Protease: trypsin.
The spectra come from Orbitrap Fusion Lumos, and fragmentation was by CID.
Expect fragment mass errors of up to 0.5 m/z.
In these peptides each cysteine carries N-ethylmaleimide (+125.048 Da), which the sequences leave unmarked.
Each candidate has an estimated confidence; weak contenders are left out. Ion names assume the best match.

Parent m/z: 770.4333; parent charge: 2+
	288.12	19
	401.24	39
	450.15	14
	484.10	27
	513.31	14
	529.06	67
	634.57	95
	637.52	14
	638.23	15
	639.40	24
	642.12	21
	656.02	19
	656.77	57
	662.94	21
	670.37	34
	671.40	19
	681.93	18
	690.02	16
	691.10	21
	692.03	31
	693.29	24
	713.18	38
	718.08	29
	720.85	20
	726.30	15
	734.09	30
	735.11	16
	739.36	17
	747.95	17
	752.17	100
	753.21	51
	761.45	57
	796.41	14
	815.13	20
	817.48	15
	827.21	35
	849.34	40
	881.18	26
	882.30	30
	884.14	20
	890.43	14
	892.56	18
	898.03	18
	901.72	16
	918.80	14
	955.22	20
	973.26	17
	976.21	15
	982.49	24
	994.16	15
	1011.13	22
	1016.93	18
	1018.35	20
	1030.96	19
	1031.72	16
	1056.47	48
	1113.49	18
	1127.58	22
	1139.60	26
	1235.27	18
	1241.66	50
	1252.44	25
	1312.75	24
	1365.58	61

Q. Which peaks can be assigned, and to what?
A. {"y2": 288.12, "y3": 401.24, "y4": 529.06, "y5": 642.12, "y8": 955.22, "y9": 1056.47, "y10": 1127.58, "y11": 1241.66, "y12": 1312.75, "y12^2": 656.77, "b5": 484.10, "b11": 1139.60, "b12": 1252.44, "b13": 1365.58, "b9-17": 881.18, "b7 or y6": 713.18, "y7 or b8": 827.21, "prec-18^2": 761.45}

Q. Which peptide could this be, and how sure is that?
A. {"NIANATQNALQLLR": "firm"}

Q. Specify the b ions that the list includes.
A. b5, b11, b12 and b13.